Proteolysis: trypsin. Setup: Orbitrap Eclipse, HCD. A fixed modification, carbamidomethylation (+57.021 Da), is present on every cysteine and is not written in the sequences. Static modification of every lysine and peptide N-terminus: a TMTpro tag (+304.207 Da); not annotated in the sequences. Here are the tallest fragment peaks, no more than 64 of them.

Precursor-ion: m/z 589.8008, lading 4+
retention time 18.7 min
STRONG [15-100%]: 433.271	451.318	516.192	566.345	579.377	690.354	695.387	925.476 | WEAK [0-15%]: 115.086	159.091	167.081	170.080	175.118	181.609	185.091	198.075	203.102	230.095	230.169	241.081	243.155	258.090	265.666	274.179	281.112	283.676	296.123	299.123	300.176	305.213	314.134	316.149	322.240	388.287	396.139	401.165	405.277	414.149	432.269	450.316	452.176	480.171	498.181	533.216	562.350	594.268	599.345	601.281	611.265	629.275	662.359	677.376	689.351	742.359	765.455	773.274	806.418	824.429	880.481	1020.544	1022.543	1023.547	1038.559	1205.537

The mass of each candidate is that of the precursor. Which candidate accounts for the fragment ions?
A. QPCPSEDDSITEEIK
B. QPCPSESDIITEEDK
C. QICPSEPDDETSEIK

B, QPCPSESDIITEEDK. Matches among the b and y ions: 3 for A, 10 for B and 2 for C.

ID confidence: 99%
Annotation:
433.271 b1
451.318 y1
690.354 b3
566.345 y2
516.192 internal-PSESD
695.387 y3
925.476 y5
1205.537 b8
305.213 cleaved tag
405.277 a1
824.429 y4
629.275 internal-PSESDI
230.095 internal-PC-28
296.123 internal-PSE-18
1038.559 y6
167.081 internal-PS-18
662.359 a3
314.134 internal-PSE
677.376 y3-18
185.091 internal-PS
806.418 y4-18
401.165 internal-PSES
283.676 y2(2+)
258.090 internal-PC
1020.544 y6-18
316.149 internal-SDI